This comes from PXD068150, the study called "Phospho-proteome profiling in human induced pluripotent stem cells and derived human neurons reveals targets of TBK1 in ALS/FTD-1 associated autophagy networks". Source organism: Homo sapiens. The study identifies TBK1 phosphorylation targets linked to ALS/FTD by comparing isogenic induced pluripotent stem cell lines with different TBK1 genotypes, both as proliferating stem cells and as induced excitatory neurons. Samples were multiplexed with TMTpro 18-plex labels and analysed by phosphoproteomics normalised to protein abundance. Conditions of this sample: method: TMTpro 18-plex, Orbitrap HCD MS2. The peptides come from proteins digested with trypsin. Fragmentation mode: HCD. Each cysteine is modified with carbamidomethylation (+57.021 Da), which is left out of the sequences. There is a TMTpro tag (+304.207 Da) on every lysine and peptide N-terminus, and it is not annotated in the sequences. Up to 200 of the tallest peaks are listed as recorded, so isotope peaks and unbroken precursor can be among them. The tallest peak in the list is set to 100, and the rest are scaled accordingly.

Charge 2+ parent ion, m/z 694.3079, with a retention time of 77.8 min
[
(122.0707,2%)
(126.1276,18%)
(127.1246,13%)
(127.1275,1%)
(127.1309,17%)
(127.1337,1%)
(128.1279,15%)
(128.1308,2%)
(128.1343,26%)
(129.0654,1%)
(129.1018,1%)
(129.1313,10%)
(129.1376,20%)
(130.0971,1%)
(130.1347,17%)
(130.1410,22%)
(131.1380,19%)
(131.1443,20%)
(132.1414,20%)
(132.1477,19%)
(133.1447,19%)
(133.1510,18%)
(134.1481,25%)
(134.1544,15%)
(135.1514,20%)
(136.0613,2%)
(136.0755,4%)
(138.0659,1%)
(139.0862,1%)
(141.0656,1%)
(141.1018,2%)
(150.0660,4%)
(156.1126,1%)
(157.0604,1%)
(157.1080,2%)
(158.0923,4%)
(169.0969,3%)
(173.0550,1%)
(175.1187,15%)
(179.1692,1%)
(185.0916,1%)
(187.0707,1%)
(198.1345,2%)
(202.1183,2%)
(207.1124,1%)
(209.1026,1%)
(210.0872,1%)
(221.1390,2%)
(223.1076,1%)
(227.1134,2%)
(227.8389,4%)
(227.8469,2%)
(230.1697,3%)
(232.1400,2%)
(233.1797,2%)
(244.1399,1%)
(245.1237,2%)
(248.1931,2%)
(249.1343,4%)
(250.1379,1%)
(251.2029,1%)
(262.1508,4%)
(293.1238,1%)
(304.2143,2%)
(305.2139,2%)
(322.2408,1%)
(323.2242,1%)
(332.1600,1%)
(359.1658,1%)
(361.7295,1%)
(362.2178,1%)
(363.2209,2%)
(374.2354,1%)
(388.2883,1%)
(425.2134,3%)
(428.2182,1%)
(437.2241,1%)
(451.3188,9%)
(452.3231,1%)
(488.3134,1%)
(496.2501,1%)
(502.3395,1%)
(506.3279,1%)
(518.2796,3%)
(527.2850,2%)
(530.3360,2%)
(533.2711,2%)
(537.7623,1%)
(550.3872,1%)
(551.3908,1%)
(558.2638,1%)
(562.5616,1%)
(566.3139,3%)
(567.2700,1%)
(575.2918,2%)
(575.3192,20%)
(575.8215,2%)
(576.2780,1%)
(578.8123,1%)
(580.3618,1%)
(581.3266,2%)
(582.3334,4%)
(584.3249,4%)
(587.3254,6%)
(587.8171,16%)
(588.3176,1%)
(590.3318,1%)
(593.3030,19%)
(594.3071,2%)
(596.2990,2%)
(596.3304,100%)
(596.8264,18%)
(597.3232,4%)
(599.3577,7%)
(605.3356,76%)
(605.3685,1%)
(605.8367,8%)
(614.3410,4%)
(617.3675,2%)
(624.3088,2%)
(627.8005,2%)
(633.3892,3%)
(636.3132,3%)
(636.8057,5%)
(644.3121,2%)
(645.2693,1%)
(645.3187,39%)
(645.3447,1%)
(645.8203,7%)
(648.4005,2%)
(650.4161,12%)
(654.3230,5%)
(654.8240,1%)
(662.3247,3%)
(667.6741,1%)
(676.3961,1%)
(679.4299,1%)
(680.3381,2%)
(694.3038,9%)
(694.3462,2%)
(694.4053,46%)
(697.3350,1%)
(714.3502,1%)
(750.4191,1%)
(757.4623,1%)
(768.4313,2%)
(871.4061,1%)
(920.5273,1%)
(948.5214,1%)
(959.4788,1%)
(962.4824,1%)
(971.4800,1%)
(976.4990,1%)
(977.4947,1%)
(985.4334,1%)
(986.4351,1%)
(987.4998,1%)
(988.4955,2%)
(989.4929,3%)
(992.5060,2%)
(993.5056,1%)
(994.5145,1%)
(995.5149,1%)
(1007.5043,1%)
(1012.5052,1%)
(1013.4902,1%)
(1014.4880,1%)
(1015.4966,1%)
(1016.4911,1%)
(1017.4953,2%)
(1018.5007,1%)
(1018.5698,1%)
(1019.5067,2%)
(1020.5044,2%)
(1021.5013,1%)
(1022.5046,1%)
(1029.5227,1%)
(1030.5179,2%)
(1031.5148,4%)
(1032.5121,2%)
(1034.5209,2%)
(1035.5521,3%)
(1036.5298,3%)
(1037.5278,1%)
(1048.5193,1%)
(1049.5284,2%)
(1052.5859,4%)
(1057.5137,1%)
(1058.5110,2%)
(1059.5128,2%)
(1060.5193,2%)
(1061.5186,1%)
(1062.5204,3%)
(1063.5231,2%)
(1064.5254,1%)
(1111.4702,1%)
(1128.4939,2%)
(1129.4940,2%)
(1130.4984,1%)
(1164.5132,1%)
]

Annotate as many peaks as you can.
126.1276: reporter ion | 127.1246: reporter ion | 127.1275: reporter ion | 127.1309: reporter ion | 127.1337: reporter ion | 128.1279: reporter ion | 128.1308: reporter ion | 128.1343: reporter ion | 129.1313: reporter ion | 129.1376: reporter ion | 130.1347: reporter ion | 130.1410: reporter ion | 131.1380: reporter ion | 131.1443: reporter ion | 132.1414: reporter ion | 132.1477: reporter ion | 133.1447: reporter ion | 133.1510: reporter ion | 134.1481: reporter ion | 134.1544: reporter ion | 135.1514: reporter ion | 136.0755: imm. Y | 157.1080: y1-H2O | 158.0923: y1-NH3 | 175.1187: y1 | 244.1399: y2-H2O | 245.1237: y2-NH3 | 262.1508: y2 | 305.2139: whole tag | 425.2134: y3 | 496.2501: y4 | 530.3360: b2-H3PO4 | 558.2638: b7-H3PO4²⁺ | 575.2918: y5-H2O | 576.2780: y5-NH3 | 593.3030: y5 | 594.3071: y5 isotope | 645.3187: prec-H3PO4²⁺ | 645.8203: prec-H3PO4²⁺ isotope | 662.3247: y6-H3PO4 | 694.3038: prec²⁺ | 697.3350: b3-H3PO4

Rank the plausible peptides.
S(+79.97)RS(+79.97)PAYSR
Assignment confidence: confident, 99%

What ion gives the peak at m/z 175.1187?
m/z 175.1187 corresponds to y1, i.e. the last residue (R), charge 1+.